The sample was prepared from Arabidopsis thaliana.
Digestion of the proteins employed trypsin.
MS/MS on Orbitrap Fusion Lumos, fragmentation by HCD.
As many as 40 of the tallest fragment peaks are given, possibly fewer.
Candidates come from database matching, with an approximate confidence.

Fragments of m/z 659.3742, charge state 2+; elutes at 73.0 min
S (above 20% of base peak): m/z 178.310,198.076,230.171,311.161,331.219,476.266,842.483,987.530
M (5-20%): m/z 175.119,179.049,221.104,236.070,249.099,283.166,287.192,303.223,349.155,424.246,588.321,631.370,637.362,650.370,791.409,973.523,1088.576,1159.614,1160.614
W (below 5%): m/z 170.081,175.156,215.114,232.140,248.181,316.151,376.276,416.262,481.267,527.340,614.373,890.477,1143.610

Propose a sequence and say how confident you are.
  (tmt)-TPVSLDMLGR [99%]

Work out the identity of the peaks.
175.119: y1
232.140: y2
476.266: y4
791.409: y7
890.477: y8
987.530: y9
331.219: b1
527.340: b3
614.373: b4
842.483: b6
973.523: b7
215.114: y2-17
303.223: a1
650.370: precursor-18^2
316.151: SLD internal
230.171: tag ion

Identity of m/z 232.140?
Peak m/z 232.140 -> y2: the last 2 residues (GR), charge 1+.

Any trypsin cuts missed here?
No.

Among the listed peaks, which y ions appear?
y1, y2, y4, y7, y8 and y9.

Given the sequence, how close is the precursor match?
Since the calculated m/z is 659.3735, the error works out to +1.0 ppm.